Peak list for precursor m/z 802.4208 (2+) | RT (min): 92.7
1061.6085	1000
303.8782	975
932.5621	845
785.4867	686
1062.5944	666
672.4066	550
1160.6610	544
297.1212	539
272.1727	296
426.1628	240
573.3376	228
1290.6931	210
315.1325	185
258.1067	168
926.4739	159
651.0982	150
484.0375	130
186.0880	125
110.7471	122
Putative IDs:
1. EGQEVEFLVTSLPR: near certain, 99%
Monoisotopic mass: 1602.8253 Da | Precursor mass error: +1.1 ppm | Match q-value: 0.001
Peak identities:
ion	m/z
internal GQ	186.09
y(2)	272.17
b(3)-H2O	297.12
b(3)	315.13
b(4)-H2O	426.16
y(5)	573.34
y(6)	672.41
y(7)	785.49
y(8)	932.56
y(9)	1061.61
y(10)	1160.66

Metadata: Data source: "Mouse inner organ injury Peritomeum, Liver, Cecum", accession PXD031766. In terms of species, the sample is from Mus musculus. Sample conditions: strain: C57BL/6J; genotype: wild type; material: peritoneum; site: distant wound; treatment: surface matrix labeling with NHS-biotin and distant injury; time: 24 hours post injury; extract: streptavidin pulldown of biotin-labeled matrix. Proteins were proteolysed with trypsin. MS instrument: Q Exactive HF | fragmentation: HCD.